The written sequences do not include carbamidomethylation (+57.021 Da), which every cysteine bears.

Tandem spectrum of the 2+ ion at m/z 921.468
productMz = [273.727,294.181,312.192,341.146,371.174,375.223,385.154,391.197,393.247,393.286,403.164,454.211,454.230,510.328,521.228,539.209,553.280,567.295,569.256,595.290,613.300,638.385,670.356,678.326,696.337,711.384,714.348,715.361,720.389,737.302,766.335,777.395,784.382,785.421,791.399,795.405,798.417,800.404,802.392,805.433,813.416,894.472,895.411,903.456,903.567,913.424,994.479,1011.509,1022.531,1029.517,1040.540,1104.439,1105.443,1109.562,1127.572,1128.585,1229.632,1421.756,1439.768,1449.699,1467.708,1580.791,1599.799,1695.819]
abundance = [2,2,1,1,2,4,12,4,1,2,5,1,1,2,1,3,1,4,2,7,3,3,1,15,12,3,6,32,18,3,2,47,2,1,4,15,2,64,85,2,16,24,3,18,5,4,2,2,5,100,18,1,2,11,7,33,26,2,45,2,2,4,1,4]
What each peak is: 375.223 = y3; 715.361 = y6; 802.392 = y7; 1029.517 = y9; 1128.585 = y10; 1229.632 = y11; 1439.768 = y13; 720.389 = y13++; 1599.799 = y14; 800.404 = y14++; 403.164 = b3; 613.300 = b5; 714.348 = b6; 813.416 = b7; 1040.540 = b9; 1127.572 = b10; 1467.708 = b13; 1580.791 = b14; 1695.819 = b15; 784.382 = y7-H2O; 913.424 = y8-NH3; 1011.509 = y9-H2O; 1421.756 = y13-H2O; 711.384 = y13-H2O++; 791.399 = y14-H2O++; 385.154 = b3-H2O; 595.290 = b5-H2O; 696.337 = b6-H2O; 795.405 = b7-H2O; 894.472 = b8-H2O; 1022.531 = b9-H2O; 1109.562 = b10-H2O; 1449.699 = b13-H2O; 785.421 = a7; 294.181 = internal-PLT-H2O; 312.192 = internal-PLT; 341.146 = internal-PNE; 371.174 = internal-ICP; 454.230 = internal-PNEL; 510.328 = internal-PLTVV; 569.256 = internal-PNELD; 638.385 = internal-PLTVVQ
Top candidate: EICPLTVVQSPNELDK
Certainty: 0.99
Other contenders: none
Modifications: only the fixed ones
Chemical formula: C79H132N20O28S
Monoisotopic mass: 1840.9241 Da
Share of listed intensity explained: 83%
Cleavages seen: 10 of 15
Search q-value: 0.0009
Measured neutral mass: 1840.921 Da

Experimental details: Proteins were subjected to digestion with trypsin. The fragmentation method was CID, and the measurements were made on LTQ Orbitrap.